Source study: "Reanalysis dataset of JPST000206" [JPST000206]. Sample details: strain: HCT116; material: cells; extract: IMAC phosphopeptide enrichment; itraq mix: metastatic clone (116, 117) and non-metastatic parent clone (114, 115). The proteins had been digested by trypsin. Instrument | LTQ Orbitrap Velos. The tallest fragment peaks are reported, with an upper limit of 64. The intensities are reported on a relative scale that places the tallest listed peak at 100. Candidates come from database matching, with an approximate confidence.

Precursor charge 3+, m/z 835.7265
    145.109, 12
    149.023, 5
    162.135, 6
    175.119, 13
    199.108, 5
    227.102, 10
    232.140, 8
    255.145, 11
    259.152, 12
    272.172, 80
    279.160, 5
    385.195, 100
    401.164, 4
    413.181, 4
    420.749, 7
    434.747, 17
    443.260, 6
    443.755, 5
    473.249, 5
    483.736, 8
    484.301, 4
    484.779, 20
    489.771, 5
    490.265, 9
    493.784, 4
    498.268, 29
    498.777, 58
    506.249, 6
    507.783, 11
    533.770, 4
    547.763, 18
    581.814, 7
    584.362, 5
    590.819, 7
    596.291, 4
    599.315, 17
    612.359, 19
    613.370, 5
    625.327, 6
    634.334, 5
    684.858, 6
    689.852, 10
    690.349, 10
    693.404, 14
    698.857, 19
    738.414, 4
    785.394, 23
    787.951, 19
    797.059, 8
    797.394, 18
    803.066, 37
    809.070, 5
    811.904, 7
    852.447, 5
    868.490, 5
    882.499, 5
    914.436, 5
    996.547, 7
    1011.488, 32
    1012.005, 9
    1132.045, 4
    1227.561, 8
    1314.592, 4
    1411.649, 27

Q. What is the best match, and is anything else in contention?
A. (+144.10)-NGS(+79.97)PNK(+144.10)QPSSEPEWTPEPR
Estimated probability: 0.99
Also possible: none found

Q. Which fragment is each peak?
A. intact tag (145.109) | y1 (175.119) | internal TP (199.108) | internal EP (227.102) | y2-NH3 (255.145) | b1 (259.152) | y2 (272.172) | b3-H3PO4 (385.195) | internal PSSE (401.164) | internal PEW (413.181) | b6-H3PO4²⁺ (434.747) | b6²⁺ (483.736) | internal PNK(+144.10) (484.301) | y4 (498.268) | b7-H3PO4²⁺ (498.777) | y8²⁺ (506.249) | b7²⁺ (547.763) | b9-H3PO4²⁺ (590.819) | b8²⁺ (596.291) | y5 (599.315) | internal PNK(+144.10)Q (612.359) | internal PNK(+144.10)Q+i (613.370) | b10-H3PO4²⁺ (634.334) | b11-H3PO4²⁺ (698.857) | y6 (785.394) | p-H3PO4³⁺ (803.066) | b13-H3PO4²⁺ (811.904) | b6-H3PO4 (868.490) | y7 (914.436) | b7-H3PO4 (996.547) | y8 (1011.488) | y16²⁺ (1012.005) | y10 (1227.561) | y11 (1314.592) | y12 (1411.649)

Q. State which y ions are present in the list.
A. y1, y2, y4, y5, y6, y7, y8, y10, y11, y12 and y16.

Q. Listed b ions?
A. b1, b6, b7 and b8.